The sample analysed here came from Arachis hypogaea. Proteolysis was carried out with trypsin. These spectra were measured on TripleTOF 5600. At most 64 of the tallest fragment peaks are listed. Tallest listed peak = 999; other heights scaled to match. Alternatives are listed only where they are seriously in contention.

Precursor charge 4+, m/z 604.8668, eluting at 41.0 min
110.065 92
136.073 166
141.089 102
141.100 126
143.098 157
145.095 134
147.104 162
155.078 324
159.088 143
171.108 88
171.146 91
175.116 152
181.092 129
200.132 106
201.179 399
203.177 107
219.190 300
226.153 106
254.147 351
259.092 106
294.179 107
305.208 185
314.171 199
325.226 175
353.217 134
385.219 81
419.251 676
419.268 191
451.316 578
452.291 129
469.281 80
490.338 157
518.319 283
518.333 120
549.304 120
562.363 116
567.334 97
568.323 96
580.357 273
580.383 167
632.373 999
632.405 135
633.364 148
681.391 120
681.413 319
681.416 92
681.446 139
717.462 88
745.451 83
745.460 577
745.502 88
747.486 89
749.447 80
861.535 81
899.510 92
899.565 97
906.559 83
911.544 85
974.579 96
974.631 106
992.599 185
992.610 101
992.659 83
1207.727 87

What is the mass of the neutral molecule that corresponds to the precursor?
The neutral mass is 2415.438 Da, from (m/z − 1.00728) × 4.

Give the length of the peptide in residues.
Number of residues: 17.

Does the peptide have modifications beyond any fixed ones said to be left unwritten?
Yes, the peptide has an iTRAQ 8-plex tag on the N-terminus and an iTRAQ 8-plex tag on K17.

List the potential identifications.
[+304.2054]-NVNLPGVVVDLPTLTEK[+304.2054] [0.99]

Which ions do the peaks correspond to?
451.316: y1 | 580.357: y2 | 681.413: y3 | 992.599: y6 | 419.251: b1 | 518.319: b2 | 632.373: b3 | 745.451: b4 | 899.510: b6 | 974.579: y6-H2O | 490.338: a2 | 254.147: int(PGV) | 314.171: int(VVD) | 353.217: int(PGVV)

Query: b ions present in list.
b1, b2, b3, b4 and b6.

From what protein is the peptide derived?
Pyruvate kinase (Ahy_A05g023588, A0A445D3V5), residues 177 to 193; it is shared, with other genes numbering 1.

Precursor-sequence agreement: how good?
The error is +7.5 ppm, given a calculated m/z of 604.8622.